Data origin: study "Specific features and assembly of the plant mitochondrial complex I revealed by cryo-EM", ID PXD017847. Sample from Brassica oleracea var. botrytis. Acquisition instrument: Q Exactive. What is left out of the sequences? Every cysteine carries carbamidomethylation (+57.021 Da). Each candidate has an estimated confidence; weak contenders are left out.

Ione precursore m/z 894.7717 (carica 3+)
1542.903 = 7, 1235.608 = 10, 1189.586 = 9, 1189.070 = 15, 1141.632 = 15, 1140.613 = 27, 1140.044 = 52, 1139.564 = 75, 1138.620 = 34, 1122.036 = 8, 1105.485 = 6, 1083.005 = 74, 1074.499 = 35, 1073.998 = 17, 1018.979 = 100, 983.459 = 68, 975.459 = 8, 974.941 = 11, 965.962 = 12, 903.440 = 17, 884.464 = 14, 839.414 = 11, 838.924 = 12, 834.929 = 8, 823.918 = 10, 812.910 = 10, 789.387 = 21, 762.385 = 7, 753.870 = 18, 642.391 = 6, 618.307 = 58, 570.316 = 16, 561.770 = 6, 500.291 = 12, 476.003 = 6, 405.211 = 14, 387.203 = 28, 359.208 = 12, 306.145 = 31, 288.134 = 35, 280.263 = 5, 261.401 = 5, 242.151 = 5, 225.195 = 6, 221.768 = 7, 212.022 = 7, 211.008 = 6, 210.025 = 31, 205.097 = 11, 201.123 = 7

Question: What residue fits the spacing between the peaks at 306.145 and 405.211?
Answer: The observed gap, 99.066, agrees with the residue mass of valine (V), 99.068.

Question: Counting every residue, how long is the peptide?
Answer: 23 residues long.

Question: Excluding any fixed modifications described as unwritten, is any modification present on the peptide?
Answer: No modifications to list.

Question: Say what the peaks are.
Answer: 561.770 (y8(2+)), 1235.608 (y9 +I), 618.307 (y9(2+)), 753.870 (y12(2+) +GVD), 789.387 (y13(2+) +A), 838.924 (y14(2+) +V), 903.440 (y15(2+) +E), 983.459 (y16(2+) +C), 1018.979 (y17(2+) +A), 1083.005 (y18(2+) +Q), 1139.564 (y19(2+) +L), 1189.070 (y20(2+) +V), 205.097 (b2 +GF), 306.145 (b3 +T), 405.211 (b4 +V), 1105.485 (y8-17), 974.941 (y16-17(2+)), 1073.998 (y18-18(2+)), 1074.499 (y18-17(2+)), 288.134 (b3-18), 387.203 (b4-18), 500.291 (b5-18), 201.123 (internal TV), 242.151 (internal LQ), 839.414 (y14(2+)+i), 975.459 (y16-17(2+)+i), 1189.586 (y20(2+)+i)

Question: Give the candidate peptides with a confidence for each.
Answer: GFTVLQACEVAGVDIPRFCYHSR, very high, 99%

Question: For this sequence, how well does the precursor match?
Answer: Theoretical m/z 894.7687; mass error +3.4 ppm.

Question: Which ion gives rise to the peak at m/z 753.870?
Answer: m/z 753.870 represents y12(2+), namely the last 12 residues (GVDIPRFCYHSR), charge 2+.

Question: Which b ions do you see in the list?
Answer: b2, b3 and b4.

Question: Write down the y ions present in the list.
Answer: y8, y9, y12, y13, y14, y15, y16, y17, y18, y19 and y20.